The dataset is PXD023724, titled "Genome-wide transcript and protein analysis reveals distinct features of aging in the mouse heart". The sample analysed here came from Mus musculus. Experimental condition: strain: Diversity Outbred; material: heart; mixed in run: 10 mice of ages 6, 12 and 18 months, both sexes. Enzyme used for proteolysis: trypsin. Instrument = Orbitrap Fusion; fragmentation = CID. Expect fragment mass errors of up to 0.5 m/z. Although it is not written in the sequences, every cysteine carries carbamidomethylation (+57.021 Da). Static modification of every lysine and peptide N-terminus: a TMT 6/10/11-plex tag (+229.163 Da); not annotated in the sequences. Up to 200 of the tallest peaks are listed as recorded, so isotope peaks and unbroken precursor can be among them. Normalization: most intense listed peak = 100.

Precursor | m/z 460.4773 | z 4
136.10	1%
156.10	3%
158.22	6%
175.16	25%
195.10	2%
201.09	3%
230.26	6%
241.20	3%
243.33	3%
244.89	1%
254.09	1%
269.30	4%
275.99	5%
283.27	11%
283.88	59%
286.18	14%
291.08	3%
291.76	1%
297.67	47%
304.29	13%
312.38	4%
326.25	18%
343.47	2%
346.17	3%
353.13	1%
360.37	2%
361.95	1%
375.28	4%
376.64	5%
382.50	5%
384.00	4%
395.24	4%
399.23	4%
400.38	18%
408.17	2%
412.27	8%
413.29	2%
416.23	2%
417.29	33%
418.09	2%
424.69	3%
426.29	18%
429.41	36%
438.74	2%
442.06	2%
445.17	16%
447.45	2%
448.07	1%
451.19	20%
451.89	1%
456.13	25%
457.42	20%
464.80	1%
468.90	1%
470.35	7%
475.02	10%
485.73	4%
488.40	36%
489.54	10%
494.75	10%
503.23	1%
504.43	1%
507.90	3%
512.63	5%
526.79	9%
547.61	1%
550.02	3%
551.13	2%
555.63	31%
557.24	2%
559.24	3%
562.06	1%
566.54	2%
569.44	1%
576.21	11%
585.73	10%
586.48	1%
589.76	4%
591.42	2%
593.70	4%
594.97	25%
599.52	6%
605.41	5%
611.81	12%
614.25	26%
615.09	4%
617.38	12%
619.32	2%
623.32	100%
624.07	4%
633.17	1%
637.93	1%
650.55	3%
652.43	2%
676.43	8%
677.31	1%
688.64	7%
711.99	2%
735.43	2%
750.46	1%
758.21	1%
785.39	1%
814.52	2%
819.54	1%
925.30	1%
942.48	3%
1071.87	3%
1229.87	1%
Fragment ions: none
Putative peptide: no reliable match